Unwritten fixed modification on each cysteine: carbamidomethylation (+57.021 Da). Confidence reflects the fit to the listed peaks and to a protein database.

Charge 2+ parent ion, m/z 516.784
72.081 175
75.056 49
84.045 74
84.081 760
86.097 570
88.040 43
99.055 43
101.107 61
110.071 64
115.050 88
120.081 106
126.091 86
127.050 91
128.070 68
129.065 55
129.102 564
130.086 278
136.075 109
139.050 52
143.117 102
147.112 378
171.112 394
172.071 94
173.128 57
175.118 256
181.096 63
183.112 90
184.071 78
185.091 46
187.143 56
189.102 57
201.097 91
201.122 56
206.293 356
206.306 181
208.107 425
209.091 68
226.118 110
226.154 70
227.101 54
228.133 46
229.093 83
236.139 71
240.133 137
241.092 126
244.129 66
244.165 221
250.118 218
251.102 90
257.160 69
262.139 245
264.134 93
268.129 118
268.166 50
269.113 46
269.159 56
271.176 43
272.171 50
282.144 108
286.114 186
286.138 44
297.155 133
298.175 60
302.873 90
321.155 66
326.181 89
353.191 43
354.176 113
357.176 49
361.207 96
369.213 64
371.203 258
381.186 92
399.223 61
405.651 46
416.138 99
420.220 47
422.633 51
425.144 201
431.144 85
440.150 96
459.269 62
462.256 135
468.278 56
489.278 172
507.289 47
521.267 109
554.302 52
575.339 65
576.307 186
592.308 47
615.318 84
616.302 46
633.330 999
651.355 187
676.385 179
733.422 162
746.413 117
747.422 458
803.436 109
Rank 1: [+42.0106]-DKATLTVDK
Probability: 75%
Other contenders: DK[+42.0106]ATLTVDK, 15%
Peaks accounted for under the best match: 72.081 is immonium V | 84.081 is immonium K-NH3 | 86.097 is immonium L/I | 88.040 is immonium D | 101.107 is immonium K | 129.102 is y1-H2O | 130.086 is y1-NH3 | 147.112 is y1 | 244.129 is y2-H2O | 262.139 is y2 | 268.129 is b2-H2O | 269.113 is b2-NH3 | 286.138 is b2 | 357.176 is b3 | 361.207 is y3 | 462.256 is y4 | 575.339 is y5 | 676.385 is y6 | 747.422 is y7

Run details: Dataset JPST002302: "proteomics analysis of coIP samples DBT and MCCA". Biological source: Mus musculus. The sample: genotype: wild type; treatment: IgG control pull-down. Enzyme used for proteolysis: trypsin. The instrument was Q Exactive, and the fragmentation method was HCD.